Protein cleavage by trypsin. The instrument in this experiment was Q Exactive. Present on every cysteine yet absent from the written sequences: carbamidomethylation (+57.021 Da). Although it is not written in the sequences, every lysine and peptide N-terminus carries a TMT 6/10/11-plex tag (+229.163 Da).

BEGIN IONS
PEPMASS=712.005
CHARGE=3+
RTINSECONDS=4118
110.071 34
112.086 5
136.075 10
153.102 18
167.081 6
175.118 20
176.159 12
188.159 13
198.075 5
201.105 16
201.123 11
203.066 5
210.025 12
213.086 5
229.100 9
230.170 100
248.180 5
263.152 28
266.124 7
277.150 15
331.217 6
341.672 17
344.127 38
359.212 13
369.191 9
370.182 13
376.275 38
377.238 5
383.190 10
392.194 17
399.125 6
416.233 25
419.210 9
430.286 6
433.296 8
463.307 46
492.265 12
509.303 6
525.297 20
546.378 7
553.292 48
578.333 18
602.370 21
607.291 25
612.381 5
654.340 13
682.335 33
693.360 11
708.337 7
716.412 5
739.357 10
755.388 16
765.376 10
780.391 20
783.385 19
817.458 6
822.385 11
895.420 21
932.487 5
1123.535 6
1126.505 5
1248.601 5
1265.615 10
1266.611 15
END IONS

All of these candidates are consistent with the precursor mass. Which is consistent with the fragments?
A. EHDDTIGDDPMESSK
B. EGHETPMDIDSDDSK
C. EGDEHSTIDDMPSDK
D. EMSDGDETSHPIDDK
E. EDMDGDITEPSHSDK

Answer: B
Ion types: b and y; matched: 3 for A, 16 for B, 5 for C, 2 for D and 4 for E.

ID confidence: almost certain, 99%
Explained peaks:
110.07	immonium H
201.11	internal PM-CO
203.07	internal DS
229.10	internal PM
230.17	tag ion
277.15	b3(2+)
331.22	a1
341.67	b4(2+)
344.13	internal PMD
359.21	b1
376.28	y1
383.19	b5-H2O(2+)
392.19	b5(2+)
416.23	b2
463.31	y2
525.30	a3
553.29	b3
578.33	y3
654.34	a4
682.34	b4
693.36	y4
755.39	a5
765.38	b5-H2O
780.39	y5
783.39	b5
895.42	y6
1123.54	y8
1126.51	b8